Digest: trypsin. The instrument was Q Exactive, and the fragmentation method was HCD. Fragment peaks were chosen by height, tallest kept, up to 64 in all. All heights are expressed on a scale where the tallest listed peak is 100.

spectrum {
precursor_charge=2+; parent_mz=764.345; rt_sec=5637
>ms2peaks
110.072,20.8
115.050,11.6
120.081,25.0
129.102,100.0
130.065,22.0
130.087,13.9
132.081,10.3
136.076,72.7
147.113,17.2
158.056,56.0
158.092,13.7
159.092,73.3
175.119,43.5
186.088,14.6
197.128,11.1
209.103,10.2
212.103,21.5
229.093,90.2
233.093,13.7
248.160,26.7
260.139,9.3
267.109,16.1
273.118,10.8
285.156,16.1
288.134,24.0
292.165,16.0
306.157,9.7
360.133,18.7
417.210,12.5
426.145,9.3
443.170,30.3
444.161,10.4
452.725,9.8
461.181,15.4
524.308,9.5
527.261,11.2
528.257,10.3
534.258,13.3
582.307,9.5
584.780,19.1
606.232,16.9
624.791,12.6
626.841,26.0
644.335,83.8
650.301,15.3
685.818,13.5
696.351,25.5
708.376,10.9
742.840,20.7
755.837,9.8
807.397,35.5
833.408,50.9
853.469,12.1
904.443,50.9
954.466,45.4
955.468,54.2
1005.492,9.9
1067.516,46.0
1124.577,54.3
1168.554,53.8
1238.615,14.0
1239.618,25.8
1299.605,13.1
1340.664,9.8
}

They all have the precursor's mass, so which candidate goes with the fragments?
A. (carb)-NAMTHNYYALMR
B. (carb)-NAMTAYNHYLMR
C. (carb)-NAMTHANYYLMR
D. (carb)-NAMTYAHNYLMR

Option D. Matched b and y ions by option: 13 for A, 16 for B, 14 for C and 19 for D.

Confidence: fairly high, 90%
Interpreted peaks: 229.093 [b2], 136.076 [immonium Y], 158.056 [b1], 1168.554 [y9], 833.408 [y6], 904.443 [y7], 1067.516 [y8], 175.119 [y1], 443.170 [b4-18], 696.351 [y5], 110.072 [immonium H], 584.780 [y9(2+)], 360.133 [b3], 606.232 [b5-18], 461.181 [b4], 650.301 [y10(2+)], 158.092 [y1-17], 685.818 [y11(2+)], 534.258 [y8(2+)], 1299.605 [y10], 417.210 [y6(2+)], 444.161 [b4-17], 528.257 [internal HNYL], 209.103 [internal AH], 452.725 [y7(2+)], 755.837 [prec-17(2+)], 306.157 [y2], 582.307 [y4]